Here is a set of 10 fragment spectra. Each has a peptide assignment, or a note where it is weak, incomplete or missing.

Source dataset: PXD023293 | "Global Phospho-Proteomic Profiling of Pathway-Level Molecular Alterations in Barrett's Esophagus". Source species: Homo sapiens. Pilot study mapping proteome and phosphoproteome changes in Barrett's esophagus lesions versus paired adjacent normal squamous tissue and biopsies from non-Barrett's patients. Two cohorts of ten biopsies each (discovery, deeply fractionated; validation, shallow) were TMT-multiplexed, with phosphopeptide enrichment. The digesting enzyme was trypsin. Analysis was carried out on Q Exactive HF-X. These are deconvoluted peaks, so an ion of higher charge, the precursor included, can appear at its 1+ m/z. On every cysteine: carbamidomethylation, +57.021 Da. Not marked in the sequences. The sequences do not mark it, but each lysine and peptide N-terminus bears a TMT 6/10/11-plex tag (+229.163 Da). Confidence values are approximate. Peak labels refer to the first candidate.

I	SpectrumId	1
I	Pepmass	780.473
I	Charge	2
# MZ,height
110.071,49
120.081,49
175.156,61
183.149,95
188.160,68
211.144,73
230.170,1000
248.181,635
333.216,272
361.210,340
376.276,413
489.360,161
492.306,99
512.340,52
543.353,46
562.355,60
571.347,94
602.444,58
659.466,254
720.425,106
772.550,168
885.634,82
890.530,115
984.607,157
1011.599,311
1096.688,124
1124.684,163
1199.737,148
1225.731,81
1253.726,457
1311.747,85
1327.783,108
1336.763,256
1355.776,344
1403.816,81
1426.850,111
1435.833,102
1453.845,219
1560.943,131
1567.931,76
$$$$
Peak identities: 230.170 [tag ion], 333.216 [a1], 361.210 [b1], 376.276 [y1], 543.353 [a3], 562.355 [y2], 571.347 [b3], 720.425 [y4], 890.530 [y6], 1199.737 [y9]
Interpretation: MPIVGLGTWK
Assignment confidence: high, 99%

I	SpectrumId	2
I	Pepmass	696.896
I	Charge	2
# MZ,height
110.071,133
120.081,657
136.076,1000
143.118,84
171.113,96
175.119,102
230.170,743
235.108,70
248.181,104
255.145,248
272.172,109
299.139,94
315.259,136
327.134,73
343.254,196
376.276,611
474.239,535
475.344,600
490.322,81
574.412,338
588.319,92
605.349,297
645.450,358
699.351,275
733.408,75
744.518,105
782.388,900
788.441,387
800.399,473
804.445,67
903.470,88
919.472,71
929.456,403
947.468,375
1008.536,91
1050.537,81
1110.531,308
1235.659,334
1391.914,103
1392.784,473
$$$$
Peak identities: 120.081 [immonium F], 175.119 [y1], 230.170 [tag ion], 255.145 [y2-NH3], 272.172 [y2], 315.259 [a1], 343.254 [b1], 490.322 [b2], 605.349 [b3], 733.408 [b4], 788.441 [y7], 804.445 [b5], 903.470 [y8], 1008.536 [b7], 1050.537 [y9], 1392.784 [prec]
Interpretation: LFDQAFGLPR
Assignment confidence: high, 99%

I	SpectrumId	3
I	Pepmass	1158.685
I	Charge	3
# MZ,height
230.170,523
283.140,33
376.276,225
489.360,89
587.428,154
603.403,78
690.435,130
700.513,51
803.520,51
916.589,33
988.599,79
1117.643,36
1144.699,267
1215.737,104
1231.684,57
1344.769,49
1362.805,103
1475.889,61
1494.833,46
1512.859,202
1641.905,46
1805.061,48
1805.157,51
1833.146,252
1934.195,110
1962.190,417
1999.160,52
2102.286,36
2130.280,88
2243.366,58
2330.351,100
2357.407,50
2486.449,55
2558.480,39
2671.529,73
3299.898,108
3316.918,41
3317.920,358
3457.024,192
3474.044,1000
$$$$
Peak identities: 230.170 [tag ion], 376.276 [y1], 489.360 [y2], 587.428 [b1], 603.403 [y3], 690.435 [y4], 700.513 [b2], 803.520 [y5], 916.589 [b4], 988.599 [y7], 1117.643 [y8], 1144.699 [b6], 1215.737 [b7], 1231.684 [y9], 1344.769 [y10], 1362.805 [b8], 1475.889 [b9], 1512.859 [y12], 1641.905 [y13], 1805.157 [a10], 1833.146 [b10], 1934.195 [a11], 1962.190 [b11], 1999.160 [y14], 2102.286 [a13], 2130.280 [b13], 2243.366 [b14], 2330.351 [y17], 2357.407 [b15], 2486.449 [b16], 2558.480 [y19], 2671.529 [b18], 3474.044 [prec]
Interpretation: KISELDAFLKEPALNEANLSNLK
Assignment confidence: high, 99%

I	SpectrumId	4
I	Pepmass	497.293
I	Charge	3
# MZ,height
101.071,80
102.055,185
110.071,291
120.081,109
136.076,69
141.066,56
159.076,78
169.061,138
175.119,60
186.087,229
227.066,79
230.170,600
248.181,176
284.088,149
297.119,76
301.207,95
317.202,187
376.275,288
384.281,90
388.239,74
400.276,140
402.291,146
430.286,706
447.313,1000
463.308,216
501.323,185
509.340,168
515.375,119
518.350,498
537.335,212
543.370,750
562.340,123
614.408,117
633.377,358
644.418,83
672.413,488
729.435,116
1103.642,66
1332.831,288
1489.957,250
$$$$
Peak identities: 101.071 [immonium Q], 102.055 [immonium E], 230.170 [tag ion], 376.275 [y1], 430.286 [y2-NH3], 447.313 [y2], 501.323 [b3], 633.377 [y4], 729.435 [y5-NH3]
Interpretation: TIGDQLGEAK
Assignment confidence: fairly high, 90%

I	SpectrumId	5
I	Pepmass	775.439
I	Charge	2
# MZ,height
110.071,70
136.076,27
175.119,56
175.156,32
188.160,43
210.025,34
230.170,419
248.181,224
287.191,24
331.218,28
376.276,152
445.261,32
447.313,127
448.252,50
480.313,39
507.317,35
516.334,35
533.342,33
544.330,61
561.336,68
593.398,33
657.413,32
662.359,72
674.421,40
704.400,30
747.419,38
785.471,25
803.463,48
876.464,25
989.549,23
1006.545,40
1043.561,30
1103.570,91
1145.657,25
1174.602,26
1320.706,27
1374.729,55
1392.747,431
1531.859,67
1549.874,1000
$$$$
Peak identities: 230.170 [tag ion], 287.191 [b1], 376.276 [y1], 445.261 [b3], 507.317 [y2], 516.334 [a4], 544.330 [b4], 657.413 [b5], 785.471 [b6], 1006.545 [y6], 1043.561 [b8], 1174.602 [b9], 1549.874 [prec]
Interpretation: GTGVLQEEMK
Assignment confidence: fairly high, 90%

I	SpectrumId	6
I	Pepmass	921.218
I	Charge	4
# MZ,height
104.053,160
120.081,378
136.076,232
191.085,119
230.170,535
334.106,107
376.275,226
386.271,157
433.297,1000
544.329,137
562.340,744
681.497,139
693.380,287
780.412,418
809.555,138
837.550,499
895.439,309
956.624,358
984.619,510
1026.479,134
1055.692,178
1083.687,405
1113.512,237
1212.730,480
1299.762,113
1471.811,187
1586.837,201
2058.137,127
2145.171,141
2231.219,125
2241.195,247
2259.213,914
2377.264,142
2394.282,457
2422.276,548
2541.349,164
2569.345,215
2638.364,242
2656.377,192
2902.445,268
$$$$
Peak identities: 104.053 [immonium M], 120.081 [immonium F], 136.076 [immonium Y], 230.170 [tag ion], 334.106 [int SMD], 376.275 [y1], 386.271 [b1], 433.297 [y2], 544.329 [y3-H2O], 562.340 [y3], 693.380 [y4], 780.412 [y5], 809.555 [a5], 837.550 [b5], 895.439 [y6], 956.624 [a6], 984.619 [b6], 1026.479 [y7], 1055.692 [a7], 1083.687 [b7], 1113.512 [y8], 1212.730 [b8], 1299.762 [b9], 1471.811 [b11], 1586.837 [b12], 2058.137 [b14], 2145.171 [b15], 2231.219 [a16], 2241.195 [b16-H2O], 2259.213 [b16], 2394.282 [a17], 2422.276 [b17], 2541.349 [a18], 2569.345 [b18], 2638.364 [b19-H2O], 2656.377 [b19], 2902.445 [b21]
Interpretation: RPIIQFVESGDDKNSNYFSMDSMEGK
Assignment confidence: high, 99%

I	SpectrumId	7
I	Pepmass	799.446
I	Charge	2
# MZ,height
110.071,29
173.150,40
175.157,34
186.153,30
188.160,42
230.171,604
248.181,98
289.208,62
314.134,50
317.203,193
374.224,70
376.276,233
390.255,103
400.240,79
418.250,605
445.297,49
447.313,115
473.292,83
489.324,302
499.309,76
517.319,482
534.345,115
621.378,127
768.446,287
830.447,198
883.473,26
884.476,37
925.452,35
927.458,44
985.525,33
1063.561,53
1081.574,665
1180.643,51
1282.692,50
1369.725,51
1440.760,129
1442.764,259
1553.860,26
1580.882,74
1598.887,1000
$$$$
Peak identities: 230.171 [tag ion], 289.208 [a1], 314.134 [int PTD], 317.203 [b1], 376.276 [y1], 390.255 [a2], 400.240 [b2-H2O], 418.250 [b2], 447.313 [y2], 489.324 [a3], 499.309 [b3-H2O], 517.319 [b3], 534.345 [y3], 621.378 [y4], 768.446 [y5], 830.447 [b6], 883.473 [y6], 1063.561 [y8-H2O], 1081.574 [y8], 1180.643 [y9]
Interpretation: STVPTDFSSAK
Assignment confidence: high, 99%

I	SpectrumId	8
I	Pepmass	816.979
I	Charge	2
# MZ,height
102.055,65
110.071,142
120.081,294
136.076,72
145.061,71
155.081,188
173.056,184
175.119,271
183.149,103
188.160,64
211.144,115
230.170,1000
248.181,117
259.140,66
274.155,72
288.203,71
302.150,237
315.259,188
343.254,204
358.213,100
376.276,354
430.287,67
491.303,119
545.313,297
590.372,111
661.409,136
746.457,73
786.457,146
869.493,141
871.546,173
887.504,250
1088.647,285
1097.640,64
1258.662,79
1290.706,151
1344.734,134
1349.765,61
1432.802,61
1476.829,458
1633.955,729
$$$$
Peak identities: 120.081 [immonium F], 175.119 [y1], 230.170 [tag ion], 259.140 [y2-NH3], 315.259 [a1], 343.254 [b1], 358.213 [int PLF], 430.287 [b2], 545.313 [b3], 746.457 [y6], 786.457 [b6], 869.493 [b7-H2O], 887.504 [b7], 1088.647 [y10], 1097.640 [b9], 1290.706 [y12]
Interpretation: LSDAGITPLFLTR
Assignment confidence: high, 99%

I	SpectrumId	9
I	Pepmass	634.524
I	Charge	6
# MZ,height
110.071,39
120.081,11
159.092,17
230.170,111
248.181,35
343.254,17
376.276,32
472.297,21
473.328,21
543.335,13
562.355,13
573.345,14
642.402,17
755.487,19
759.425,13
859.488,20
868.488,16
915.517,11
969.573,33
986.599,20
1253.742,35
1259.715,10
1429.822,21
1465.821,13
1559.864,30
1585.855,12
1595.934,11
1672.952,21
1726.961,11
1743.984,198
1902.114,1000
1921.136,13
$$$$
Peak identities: 110.071 [immonium H], 159.092 [immonium W], 230.170 [tag ion], 343.254 [b1], 376.276 [y1], 472.297 [b2], 562.355 [y2], 573.345 [b3], 759.425 [b4], 859.488 [y5], 1253.742 [b6], 1465.821 [b8], 1595.934 [y9]
Interpretation: IETWHKPDLGTQENVHKLEPEAWK
Assignment confidence: fairly high, 90%

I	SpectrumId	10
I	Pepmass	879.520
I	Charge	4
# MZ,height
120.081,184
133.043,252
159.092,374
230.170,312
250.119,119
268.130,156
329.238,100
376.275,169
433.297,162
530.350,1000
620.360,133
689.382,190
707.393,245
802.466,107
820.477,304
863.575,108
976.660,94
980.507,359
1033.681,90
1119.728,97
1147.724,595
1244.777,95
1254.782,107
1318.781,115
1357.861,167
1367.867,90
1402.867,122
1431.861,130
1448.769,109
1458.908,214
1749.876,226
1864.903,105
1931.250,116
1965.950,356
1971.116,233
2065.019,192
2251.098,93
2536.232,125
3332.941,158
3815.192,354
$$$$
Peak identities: 230.170 [tag ion], 376.275 [y1], 1254.782 [b8-CH4SO], 1318.781 [b8], 1367.867 [b9-CH4SO], 1402.867 [y8], 1431.861 [b9], 1971.116 [y13]
Interpretation: GKDLSM(+15.99)IVLLPNEIDGLQKLEEK
Assignment confidence: low, 60%